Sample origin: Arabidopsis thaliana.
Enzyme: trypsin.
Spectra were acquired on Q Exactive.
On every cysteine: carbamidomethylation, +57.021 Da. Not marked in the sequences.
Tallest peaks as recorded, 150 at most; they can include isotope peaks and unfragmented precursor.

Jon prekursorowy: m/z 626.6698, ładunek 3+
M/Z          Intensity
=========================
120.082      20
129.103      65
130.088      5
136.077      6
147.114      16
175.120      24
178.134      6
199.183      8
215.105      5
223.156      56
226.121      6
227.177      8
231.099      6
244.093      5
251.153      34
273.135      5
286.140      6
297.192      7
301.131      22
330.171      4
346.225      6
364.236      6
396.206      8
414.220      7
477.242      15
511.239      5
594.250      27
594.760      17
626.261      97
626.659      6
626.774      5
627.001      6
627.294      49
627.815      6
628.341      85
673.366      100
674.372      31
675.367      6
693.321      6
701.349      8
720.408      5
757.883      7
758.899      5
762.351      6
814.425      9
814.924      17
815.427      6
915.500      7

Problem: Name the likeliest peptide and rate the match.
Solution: HIILENNENKPVTNSR
Match probability: 0.99
Other possibilities: none close

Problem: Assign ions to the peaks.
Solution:
175.120	y1
199.183	int. II-CO
223.156	a2
227.177	int. II
244.093	int. EN
251.153	b2
346.225	b3-H2O
364.236	b3
477.242	y4
673.366	y6
674.372	y6 iso1
701.349	y12²⁺
720.408	b6
757.883	y13²⁺
814.425	y14²⁺
814.924	y14²⁺ iso1
815.427	y14²⁺ iso2
915.500	y8

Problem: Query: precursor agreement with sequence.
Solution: The deviation from the calculated m/z of 626.6658 is +6.4 ppm.

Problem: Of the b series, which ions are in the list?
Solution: b2, b3 and b6.

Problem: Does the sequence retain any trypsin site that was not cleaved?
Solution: None.